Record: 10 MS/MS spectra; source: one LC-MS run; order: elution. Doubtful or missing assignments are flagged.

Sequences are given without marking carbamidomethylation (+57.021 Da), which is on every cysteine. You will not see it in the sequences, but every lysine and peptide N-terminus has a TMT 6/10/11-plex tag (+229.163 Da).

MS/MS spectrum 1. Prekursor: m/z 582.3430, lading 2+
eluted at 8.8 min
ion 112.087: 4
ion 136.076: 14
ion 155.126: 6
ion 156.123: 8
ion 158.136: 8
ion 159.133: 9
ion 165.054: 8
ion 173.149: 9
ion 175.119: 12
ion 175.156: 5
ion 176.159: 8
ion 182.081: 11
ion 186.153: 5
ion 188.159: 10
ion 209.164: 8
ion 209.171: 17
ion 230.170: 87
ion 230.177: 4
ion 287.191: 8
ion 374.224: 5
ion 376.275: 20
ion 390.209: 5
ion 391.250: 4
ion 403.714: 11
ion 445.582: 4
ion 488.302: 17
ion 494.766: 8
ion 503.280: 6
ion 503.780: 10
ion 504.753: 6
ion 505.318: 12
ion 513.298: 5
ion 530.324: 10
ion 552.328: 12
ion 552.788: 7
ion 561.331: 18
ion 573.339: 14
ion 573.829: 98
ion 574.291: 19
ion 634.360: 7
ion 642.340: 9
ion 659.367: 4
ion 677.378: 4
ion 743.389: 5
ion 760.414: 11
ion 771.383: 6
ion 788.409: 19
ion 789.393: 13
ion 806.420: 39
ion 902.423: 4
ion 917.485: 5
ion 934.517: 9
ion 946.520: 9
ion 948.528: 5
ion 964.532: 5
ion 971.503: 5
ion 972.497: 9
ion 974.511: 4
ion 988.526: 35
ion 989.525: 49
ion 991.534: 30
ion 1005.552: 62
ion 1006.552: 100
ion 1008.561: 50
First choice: none found

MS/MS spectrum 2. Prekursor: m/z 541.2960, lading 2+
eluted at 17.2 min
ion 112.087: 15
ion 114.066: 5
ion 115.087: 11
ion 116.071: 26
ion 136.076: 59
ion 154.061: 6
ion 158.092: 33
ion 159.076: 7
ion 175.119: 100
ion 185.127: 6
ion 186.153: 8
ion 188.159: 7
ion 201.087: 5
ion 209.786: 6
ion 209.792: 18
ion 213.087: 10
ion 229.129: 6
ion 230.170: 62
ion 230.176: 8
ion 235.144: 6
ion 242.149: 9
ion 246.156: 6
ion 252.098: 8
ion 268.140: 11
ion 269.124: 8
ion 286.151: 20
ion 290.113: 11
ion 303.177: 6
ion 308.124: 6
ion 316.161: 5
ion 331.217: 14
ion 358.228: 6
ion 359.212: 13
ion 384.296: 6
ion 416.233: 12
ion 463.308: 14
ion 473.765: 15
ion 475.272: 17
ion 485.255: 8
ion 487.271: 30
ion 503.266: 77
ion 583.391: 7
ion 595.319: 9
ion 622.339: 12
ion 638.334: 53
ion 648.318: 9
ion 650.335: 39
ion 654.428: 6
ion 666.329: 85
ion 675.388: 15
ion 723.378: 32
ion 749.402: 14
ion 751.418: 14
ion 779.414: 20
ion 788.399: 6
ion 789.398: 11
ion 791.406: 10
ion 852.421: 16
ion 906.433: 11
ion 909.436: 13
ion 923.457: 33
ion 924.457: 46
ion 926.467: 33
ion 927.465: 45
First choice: GAEYVSAR
Assignment confidence: 85%
Alternative assignments: anything else (prob. 15%)
Error: +0.7 ppm; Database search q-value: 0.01; Source protein: Splicing factor 3B subunit 1 (SF3B1, O75533); Residues whose order the peaks leave open: G1-A2
Interpreted peaks:
112.087 immonium R-NH3
136.076 immonium Y
158.092 y1-NH3
175.119 y1
229.129 y2-NH3
230.170 intact tag
246.156 y2
316.161 y3-NH3
358.228 b2
487.271 b3
595.319 y5
622.339 a4
650.335 b4
749.402 b5
Probably co-isolated: EGSYIQR (2+, m/z 541.30): y2 303.177, b2 416.233, b3 503.266, b4 666.329, y6 723.378, b5 779.414

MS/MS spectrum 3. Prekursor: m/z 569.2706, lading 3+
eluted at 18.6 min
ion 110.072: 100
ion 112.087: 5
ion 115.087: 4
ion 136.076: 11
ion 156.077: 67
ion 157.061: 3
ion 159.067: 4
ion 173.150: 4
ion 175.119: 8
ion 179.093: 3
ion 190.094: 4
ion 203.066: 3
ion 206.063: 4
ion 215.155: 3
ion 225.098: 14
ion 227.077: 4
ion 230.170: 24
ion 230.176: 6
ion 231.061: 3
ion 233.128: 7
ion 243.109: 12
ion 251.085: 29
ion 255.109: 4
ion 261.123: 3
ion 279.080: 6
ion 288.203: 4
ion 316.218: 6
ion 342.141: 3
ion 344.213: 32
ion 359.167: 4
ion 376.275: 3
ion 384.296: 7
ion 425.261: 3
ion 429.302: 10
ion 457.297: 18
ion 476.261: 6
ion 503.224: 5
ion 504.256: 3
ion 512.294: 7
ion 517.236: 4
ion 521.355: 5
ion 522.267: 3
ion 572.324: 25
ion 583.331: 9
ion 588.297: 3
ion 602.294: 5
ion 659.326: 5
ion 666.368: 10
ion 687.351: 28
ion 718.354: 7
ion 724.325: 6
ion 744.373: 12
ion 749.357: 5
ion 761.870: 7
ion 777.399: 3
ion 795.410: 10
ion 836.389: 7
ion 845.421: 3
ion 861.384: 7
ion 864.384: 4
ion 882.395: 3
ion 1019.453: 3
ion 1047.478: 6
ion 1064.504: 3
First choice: unidentified

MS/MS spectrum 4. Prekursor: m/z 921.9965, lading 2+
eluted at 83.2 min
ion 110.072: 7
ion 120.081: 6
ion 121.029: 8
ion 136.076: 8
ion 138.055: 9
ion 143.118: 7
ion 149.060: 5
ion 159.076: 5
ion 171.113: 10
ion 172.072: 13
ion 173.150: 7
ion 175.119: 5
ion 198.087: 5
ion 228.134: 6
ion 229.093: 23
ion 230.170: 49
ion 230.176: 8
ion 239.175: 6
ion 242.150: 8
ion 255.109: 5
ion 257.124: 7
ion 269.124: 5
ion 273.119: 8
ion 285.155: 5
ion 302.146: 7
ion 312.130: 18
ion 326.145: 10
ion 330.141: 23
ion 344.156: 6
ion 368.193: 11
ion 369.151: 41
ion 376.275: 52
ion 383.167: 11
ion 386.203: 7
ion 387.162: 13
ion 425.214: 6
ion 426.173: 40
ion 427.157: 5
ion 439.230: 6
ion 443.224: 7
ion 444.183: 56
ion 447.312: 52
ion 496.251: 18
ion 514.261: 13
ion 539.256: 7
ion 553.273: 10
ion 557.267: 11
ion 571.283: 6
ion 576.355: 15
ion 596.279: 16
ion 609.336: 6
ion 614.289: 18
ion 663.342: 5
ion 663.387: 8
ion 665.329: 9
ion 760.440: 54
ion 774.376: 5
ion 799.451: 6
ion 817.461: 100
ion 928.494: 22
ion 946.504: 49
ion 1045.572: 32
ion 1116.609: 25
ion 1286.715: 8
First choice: unidentified

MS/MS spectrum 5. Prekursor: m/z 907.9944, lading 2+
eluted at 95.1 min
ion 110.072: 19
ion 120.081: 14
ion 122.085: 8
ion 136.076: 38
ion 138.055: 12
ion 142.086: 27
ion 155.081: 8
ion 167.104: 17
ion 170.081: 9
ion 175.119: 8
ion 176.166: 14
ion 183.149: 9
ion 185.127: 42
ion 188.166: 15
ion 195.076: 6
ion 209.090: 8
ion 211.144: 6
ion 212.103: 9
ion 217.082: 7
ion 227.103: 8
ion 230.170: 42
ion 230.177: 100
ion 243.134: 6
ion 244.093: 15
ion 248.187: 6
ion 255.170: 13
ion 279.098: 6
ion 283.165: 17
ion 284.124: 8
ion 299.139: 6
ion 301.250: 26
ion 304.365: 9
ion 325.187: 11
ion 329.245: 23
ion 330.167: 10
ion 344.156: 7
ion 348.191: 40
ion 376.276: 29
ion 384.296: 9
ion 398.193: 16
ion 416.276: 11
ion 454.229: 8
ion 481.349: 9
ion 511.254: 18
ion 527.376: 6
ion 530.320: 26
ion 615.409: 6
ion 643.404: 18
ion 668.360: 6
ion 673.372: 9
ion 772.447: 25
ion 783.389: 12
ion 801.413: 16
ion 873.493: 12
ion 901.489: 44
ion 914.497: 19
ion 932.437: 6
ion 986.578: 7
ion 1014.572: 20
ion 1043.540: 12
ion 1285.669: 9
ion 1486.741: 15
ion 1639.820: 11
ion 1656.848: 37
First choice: no reliable match

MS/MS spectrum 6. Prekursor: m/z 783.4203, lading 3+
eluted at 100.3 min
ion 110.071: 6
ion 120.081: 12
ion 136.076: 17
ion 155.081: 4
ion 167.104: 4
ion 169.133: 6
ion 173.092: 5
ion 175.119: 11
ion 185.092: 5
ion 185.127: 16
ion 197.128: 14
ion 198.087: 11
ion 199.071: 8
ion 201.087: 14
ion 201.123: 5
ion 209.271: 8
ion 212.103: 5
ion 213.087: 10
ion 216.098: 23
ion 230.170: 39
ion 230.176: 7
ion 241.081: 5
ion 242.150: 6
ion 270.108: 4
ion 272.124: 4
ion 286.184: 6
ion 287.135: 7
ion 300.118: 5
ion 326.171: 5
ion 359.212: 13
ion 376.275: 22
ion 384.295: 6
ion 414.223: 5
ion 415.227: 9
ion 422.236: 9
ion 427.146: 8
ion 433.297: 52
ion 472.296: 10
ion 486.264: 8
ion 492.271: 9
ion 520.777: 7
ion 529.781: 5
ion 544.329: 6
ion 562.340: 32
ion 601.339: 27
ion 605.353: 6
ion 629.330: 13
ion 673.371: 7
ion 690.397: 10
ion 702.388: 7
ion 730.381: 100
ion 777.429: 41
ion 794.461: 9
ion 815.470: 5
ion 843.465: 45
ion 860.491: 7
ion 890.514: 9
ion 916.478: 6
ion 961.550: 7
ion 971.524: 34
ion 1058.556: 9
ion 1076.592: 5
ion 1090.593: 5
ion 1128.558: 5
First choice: not identified

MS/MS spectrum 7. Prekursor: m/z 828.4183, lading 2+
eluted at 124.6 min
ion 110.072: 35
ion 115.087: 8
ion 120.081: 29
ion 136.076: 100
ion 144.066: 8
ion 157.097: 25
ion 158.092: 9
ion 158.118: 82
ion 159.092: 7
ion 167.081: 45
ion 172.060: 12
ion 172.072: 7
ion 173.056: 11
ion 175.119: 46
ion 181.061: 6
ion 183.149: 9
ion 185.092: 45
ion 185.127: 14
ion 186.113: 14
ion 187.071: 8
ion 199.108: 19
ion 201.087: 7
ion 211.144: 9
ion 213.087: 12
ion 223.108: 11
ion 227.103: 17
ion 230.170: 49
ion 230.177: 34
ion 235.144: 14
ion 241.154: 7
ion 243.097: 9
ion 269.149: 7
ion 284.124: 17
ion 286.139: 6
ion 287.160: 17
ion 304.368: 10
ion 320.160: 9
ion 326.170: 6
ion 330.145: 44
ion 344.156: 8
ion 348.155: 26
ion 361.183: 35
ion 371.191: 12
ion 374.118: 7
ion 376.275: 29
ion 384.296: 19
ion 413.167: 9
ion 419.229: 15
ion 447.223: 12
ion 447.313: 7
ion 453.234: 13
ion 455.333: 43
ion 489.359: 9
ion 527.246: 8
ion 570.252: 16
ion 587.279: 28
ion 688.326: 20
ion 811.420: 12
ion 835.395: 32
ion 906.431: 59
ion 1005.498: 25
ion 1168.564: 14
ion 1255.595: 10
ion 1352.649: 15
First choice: no reliable match

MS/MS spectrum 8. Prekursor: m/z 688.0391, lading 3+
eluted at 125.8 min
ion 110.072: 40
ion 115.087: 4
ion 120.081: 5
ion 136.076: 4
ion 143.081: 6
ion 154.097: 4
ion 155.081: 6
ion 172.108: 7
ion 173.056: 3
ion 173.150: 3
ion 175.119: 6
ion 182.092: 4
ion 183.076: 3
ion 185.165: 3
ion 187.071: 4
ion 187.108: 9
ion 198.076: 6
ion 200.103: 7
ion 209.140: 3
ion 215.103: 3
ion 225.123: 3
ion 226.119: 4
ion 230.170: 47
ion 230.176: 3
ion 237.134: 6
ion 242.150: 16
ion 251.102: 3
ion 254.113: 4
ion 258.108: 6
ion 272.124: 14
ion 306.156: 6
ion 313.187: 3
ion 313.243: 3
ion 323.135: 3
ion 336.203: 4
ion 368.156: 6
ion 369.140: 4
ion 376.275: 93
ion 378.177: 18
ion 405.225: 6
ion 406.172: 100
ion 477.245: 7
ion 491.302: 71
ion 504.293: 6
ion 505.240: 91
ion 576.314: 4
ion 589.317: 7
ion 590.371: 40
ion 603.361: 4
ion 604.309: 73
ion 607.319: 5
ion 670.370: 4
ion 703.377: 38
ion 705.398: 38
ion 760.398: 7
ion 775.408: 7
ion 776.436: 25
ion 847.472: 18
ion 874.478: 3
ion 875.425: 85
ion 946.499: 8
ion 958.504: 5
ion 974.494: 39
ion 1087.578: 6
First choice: unidentified

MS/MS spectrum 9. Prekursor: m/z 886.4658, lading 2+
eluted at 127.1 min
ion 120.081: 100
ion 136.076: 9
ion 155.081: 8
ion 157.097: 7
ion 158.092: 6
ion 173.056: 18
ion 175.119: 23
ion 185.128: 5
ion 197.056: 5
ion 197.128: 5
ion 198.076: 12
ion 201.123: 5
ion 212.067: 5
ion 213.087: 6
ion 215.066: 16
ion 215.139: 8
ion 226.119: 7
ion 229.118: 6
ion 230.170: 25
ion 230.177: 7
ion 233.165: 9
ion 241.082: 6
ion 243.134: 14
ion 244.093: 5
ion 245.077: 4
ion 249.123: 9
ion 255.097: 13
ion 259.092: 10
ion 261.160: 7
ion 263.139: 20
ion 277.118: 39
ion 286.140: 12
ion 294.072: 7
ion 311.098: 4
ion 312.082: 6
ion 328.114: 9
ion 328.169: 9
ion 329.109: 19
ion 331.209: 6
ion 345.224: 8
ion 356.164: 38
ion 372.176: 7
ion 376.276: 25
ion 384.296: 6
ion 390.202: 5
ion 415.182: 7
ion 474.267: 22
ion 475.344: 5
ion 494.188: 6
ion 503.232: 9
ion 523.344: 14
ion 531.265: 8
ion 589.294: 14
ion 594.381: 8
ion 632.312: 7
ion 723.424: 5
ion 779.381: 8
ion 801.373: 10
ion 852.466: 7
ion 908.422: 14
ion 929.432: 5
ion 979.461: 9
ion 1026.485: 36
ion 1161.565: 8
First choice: no peptide assigned

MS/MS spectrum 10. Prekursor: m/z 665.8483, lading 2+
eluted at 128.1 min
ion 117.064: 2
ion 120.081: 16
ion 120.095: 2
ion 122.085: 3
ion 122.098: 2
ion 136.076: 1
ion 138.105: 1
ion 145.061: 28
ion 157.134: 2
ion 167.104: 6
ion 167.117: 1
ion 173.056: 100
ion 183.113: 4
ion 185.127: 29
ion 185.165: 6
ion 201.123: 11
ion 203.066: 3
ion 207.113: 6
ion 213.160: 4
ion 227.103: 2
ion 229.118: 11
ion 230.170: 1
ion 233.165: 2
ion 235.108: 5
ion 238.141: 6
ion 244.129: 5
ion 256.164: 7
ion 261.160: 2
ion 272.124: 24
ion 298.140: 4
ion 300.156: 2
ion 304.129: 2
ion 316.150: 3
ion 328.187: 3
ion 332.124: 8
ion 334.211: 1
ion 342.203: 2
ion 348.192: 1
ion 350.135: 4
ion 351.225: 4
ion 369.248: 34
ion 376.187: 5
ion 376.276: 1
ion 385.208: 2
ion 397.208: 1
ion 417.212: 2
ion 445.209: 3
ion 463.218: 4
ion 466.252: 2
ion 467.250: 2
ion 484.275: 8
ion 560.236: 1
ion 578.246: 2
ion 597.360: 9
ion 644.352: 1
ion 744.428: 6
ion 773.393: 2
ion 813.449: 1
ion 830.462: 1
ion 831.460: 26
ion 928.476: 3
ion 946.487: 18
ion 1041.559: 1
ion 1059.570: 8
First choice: unknown

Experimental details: Sample species: Homo sapiens. Sample details: run type: fraction series; material: cells; fraction: 2. The digest was prepared with trypsin. These are HCD spectra acquired on Q Exactive HF.